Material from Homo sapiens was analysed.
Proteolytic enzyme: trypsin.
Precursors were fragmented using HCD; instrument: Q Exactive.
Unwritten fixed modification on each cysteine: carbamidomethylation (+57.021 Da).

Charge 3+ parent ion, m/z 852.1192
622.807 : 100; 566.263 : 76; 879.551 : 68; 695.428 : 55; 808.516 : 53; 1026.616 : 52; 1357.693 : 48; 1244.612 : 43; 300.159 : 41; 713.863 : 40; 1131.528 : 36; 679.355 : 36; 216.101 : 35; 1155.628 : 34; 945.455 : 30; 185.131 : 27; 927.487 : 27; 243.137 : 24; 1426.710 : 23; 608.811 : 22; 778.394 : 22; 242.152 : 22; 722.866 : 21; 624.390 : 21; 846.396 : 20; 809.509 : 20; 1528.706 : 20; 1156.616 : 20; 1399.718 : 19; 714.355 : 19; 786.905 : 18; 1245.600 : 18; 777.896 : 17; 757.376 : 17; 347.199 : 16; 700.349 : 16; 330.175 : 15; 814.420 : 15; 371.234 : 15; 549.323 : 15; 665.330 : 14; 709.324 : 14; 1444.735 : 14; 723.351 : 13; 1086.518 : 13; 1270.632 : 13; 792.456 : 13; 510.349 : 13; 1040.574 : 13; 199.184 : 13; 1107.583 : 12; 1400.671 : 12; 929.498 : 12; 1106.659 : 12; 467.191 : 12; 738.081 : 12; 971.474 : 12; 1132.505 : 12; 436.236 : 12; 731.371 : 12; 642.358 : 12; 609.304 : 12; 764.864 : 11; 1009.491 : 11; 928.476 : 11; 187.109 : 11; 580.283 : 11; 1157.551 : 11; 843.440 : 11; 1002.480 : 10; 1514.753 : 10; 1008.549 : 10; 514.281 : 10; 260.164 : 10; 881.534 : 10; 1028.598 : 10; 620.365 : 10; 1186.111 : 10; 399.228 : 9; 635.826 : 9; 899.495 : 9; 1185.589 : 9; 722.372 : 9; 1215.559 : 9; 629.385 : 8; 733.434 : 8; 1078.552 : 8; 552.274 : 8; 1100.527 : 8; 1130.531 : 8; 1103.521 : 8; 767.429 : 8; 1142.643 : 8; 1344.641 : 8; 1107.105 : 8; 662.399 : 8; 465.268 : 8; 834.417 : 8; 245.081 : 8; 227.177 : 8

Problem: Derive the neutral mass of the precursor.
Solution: Applying (m/z − 1.00728) × 3 yields 2553.336 Da.

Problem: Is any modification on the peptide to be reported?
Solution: None.

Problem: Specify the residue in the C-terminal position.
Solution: K (lysine).

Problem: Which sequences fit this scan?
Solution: LADVDKDGLLDDEEFALANHLIK
Certainty: confident, 99%

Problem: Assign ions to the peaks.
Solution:
mz,ion
510.349,y4
624.390,y5
695.428,y6
808.516,y7
879.551,y8
1026.616,y9
1399.718,y12
1514.753,y13
814.420,y14²⁺
899.495,y16²⁺
1078.552,y19²⁺
1185.589,y21²⁺
185.131,b2
300.159,b3
399.228,b4
642.358,b6
757.376,b7
927.487,b9
1040.574,b10
1270.632,b12
635.826,b12²⁺
700.349,b13²⁺
1528.706,b14
764.864,b14²⁺
371.234,a4
436.236,internal LANH

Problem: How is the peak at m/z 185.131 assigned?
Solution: m/z 185.131 corresponds to b2, i.e. the first 2 residues (LA), charge 1+.